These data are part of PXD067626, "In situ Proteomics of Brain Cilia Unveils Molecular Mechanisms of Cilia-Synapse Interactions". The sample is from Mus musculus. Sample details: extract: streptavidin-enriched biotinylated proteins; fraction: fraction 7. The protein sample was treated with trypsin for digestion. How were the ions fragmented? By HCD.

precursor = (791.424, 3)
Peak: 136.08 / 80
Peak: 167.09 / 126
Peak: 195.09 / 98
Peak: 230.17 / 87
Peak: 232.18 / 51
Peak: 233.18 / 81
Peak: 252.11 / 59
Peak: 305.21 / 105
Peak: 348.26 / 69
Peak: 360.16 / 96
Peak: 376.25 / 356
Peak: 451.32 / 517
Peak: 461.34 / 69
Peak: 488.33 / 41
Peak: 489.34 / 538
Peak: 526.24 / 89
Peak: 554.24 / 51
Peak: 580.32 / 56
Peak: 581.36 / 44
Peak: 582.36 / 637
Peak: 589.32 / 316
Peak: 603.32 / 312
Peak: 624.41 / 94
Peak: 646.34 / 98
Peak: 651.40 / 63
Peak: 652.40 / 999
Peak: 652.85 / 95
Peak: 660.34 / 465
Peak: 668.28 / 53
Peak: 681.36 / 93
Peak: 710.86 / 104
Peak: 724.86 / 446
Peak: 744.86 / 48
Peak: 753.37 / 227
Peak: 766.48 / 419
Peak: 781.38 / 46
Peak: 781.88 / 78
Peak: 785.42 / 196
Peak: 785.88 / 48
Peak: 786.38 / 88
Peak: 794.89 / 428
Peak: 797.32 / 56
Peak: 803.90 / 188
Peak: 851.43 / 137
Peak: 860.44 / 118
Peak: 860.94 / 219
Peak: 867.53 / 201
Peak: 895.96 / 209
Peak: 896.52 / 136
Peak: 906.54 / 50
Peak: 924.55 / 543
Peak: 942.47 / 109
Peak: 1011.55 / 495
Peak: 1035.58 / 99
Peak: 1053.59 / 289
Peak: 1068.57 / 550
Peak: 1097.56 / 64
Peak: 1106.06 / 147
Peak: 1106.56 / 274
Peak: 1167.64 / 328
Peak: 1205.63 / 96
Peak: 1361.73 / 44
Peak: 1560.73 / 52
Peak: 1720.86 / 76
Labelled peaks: y1+ (451.32) | y2+ (582.36) | y4+ (766.48) | y5+ (867.53) | y6+ (924.55) | y7+ (1053.59) | y8+ (1167.64) | y9++ (652.85) | y10+ (1361.73) | y10++ (681.36) | y13+ (1720.86) | y13++ (860.94) | y14++ (942.47) | b1+ (376.25) | b2+ (489.34) | b3+ (652.40) | b5+ (896.52) | b6+ (1011.55) | b7+ (1068.57) | b8+ (1205.63) | b8++ (603.32) | b9++ (660.34) | b10++ (724.86) | b11++ (753.37) | b12++ (803.90) | b13++ (860.44) | b14++ (895.96) | y6-H2O+ (906.54) | y7-H2O+ (1035.58) | b11-NH3++ (744.86) | b12-H2O++ (794.89) | b13-H2O++ (851.43) | a1+ (348.26) | a2+ (461.34) | a3+ (624.41) | parent-H2O+++ (785.42) | internal-GH-CO (167.09) | internal-GH (195.09) | internal-HN (252.11) | internal-PFD (360.16) | internal-PFDGH (554.24) | internal-PFDGHN (668.28) | imm. Y (136.08) | cleaved tag (305.21)
Peptide candidates:
  [+304.2071]-AIYPFDGHNEGTLAMK[+304.2071], probability 99%
PTMs: a TMTpro tag on the N-terminus and a TMTpro tag on K16; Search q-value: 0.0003; Precursor neutral mass: 2371.250 Da; Stretches of unproven order: P4-F5